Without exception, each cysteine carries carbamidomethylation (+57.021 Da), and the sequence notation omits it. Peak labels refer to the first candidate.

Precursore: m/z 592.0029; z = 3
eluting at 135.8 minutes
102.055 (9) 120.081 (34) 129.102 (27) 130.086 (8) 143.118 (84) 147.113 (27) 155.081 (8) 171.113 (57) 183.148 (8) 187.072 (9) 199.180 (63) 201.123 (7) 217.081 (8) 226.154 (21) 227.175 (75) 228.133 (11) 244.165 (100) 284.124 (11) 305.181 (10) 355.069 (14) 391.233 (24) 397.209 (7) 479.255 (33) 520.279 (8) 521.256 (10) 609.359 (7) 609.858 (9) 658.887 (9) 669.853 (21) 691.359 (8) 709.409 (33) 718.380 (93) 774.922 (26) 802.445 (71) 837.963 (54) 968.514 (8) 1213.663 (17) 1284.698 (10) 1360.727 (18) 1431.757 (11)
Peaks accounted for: 147.113 -> y1 +K; 244.165 -> y2 +P; 391.233 -> y3 +F; 520.279 -> y4 +E; 609.359 -> y10^2+; 658.887 -> y11^2+ +V; 709.409 -> y12^2+ +T; 802.445 -> y14^2+ +GE; 837.963 -> y15^2+ +A; 171.113 -> b2 +VA; 228.133 -> b3 +G; 129.102 -> y1-H2O; 130.086 -> y1-NH3; 226.154 -> y2-H2O; 143.118 -> a2; 187.072 -> int GE; 201.123 -> int TV; 102.055 -> Imm-E; 120.081 -> Imm-F; 609.858 -> y10^2+ iso1
Candidate: VAGETVARPLFLEFPK [confident]
Calculated mass: 1772.9825 Da
Error: +2.5 ppm
Intensity explained: 57%
Backbone bonds with an ion: 10 of 15
Residues the ladder does not order: A7-L12

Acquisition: organism=Homo sapiens. Recorded for this sample: material: prostate tissue, FFPE radical prostatectomy; method: Super-SILAC spike-in standard, Q Exactive; extract: whole cell protein extract, FASP digest, SAX fractionation. The method of fragmentation was HCD.